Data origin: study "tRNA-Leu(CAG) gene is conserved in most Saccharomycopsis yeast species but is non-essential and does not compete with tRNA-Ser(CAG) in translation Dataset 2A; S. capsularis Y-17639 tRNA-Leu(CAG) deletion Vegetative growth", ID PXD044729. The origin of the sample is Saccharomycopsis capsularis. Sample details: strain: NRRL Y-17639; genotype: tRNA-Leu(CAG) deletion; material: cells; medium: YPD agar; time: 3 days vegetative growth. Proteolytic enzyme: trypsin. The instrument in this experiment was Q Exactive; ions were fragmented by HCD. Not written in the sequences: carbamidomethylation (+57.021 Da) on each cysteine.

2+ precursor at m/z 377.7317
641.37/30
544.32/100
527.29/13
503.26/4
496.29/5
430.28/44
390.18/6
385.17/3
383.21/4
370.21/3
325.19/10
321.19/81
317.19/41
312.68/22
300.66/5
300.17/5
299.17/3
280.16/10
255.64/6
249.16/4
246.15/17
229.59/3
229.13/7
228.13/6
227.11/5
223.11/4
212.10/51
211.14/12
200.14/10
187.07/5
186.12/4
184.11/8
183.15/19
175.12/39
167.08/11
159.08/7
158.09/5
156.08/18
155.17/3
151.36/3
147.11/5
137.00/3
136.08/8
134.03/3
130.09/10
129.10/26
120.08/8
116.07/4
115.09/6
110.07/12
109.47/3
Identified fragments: 175.12 = y(1) +R | 246.15 = y(2) +A | 317.19 = y(3) +A | 430.28 = y(4) +L | 544.32 = y(5) +N | 641.37 = y(6) +P | 321.19 = y(6)(2+) | 211.14 = b(2) +IP | 325.19 = b(3) +N | 158.09 = y(1)-NH3 | 229.13 = y(2)-NH3 | 300.17 = y(3)-NH3 | 527.29 = y(5)-NH3 | 312.68 = y(6)-NH3(2+) | 183.15 = a(2) | 184.11 = int. PN-CO | 200.14 = int. NL-CO | 212.10 = int. PN | 228.13 = int. NL | 299.17 = int. NLA | 370.21 = int. NLAA
Likeliest peptide: IPNLAAR
Conf.: 0.99
Theoretical neutral mass: 753.4497 Da | Mass error: -1.2 ppm | Bond coverage: 6 of 6 | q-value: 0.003 | Neutral mass: 753.449 Da | Order taken from the database: none